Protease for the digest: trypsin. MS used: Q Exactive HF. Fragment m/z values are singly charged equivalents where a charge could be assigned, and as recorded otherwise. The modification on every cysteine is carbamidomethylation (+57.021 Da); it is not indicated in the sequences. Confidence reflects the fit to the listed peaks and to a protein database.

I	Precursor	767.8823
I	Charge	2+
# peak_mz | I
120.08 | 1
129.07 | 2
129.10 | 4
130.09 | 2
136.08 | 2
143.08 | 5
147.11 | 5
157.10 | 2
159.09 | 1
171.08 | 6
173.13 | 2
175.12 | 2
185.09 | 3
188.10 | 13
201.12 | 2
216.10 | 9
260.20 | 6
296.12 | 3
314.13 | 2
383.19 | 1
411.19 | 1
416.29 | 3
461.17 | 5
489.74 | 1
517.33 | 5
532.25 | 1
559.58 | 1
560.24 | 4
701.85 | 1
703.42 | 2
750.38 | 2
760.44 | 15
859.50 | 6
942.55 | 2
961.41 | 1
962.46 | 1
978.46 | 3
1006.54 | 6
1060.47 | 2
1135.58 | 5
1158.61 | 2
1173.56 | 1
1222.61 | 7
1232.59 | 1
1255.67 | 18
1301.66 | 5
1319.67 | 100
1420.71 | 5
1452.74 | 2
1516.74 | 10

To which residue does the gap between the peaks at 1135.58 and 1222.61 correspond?
Observed difference: 87.03. Matching residue: serine (S). Residue mass: 87.03.

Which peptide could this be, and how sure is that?
NTPSEM[Oxidation]VGWTGVIK
Confidence: 0.99

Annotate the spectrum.
y1 (147.11), y2 (260.20), y4 (416.29), y5 (517.33), y7 (760.44), y8 (859.50), y9 (1006.54), y10 (1135.58), y11 (1222.61), y12 (1319.67), y13 (1420.71), b2 (216.10), y1-H2O (129.10), y1-NH3 (130.09), y11-CH4SO (1158.61), y12-CH4SO (1255.67), y12-H2O (1301.66), y13-H2O^2 (701.85), b3-NH3 (296.12), a2 (188.10), internal VG (157.10), internal PS (185.09), internal PSE (314.13), internal PSEM[Oxidation] (461.17), internal PSEM[Oxidation]V (560.24), imm(W) (159.09)

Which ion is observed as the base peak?
m/z 1319.67, ion y12, the last 12 residues (PSEMVGWTGVIK), charge 1+.

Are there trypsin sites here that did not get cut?
Zero.

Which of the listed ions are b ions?
b2.

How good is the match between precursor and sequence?
By calculation the m/z is 767.8821, which means an error of +0.2 ppm.